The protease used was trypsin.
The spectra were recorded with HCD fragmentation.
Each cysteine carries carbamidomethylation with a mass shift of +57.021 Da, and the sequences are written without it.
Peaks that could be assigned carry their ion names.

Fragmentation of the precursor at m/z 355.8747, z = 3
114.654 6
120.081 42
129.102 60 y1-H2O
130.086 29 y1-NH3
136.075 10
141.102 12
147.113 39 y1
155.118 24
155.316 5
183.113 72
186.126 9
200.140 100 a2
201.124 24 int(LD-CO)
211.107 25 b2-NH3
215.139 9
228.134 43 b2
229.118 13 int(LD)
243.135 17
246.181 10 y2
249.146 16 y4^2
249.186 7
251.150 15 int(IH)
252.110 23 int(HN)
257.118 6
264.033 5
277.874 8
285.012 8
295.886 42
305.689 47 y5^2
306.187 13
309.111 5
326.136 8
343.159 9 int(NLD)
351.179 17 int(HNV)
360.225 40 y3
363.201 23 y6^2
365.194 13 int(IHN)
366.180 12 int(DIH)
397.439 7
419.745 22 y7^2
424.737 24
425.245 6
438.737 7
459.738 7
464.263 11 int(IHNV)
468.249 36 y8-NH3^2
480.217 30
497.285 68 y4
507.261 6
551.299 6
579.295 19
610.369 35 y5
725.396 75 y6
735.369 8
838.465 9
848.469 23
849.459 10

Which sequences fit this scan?
1. LNLDIHNVK, 0.99